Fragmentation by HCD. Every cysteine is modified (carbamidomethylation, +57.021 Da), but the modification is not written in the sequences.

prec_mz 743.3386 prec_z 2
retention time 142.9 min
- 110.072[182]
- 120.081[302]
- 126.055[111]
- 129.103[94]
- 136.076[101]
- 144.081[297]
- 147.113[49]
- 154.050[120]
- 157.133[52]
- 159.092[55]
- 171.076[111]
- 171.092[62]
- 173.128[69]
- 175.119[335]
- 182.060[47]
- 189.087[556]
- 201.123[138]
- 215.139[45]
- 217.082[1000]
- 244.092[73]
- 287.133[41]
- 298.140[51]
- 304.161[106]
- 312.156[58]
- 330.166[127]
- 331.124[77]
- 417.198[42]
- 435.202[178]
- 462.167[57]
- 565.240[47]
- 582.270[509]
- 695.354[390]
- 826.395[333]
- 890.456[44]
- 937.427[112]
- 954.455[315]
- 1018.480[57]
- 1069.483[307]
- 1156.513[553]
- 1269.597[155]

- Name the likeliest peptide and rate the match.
  1. SELSDQMIFMER [0.99]

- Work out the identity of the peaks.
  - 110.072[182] unknown
- 120.081[302] imm. F
- 126.055[111] unknown
- 129.103[94] unknown
- 136.076[101] unknown
- 144.081[297] unknown
- 147.113[49] unknown
- 154.050[120] unknown
- 157.133[52] unknown
- 159.092[55] unknown
- 171.076[111] unknown
- 171.092[62] unknown
- 173.128[69] int LS-28
- 175.119[335] y1
- 182.060[47] unknown
- 189.087[556] a2
- 201.123[138] int LS
- 215.139[45] unknown
- 217.082[1000] b2
- 244.092[73] int DQ
- 287.133[41] y2-17
- 298.140[51] unknown
- 304.161[106] y2
- 312.156[58] b3-18
- 330.166[127] b3
- 331.124[77] int SDQ
- 417.198[42] b4
- 435.202[178] y3
- 462.167[57] int SDQM
- 565.240[47] y4-17
- 582.270[509] y4
- 695.354[390] y5
- 826.395[333] y6
- 890.456[44] unknown
- 937.427[112] y7-17
- 954.455[315] y7
- 1018.480[57] unknown
- 1069.483[307] y8
- 1156.513[553] y9
- 1269.597[155] y10

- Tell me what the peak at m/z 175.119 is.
  m/z 175.119, ion y1, the last residue (R), charge 1+.

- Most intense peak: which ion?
  m/z 217.082, ion b2, the first 2 residues (SE), charge 1+.

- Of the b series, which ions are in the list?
  b2, b3 and b4.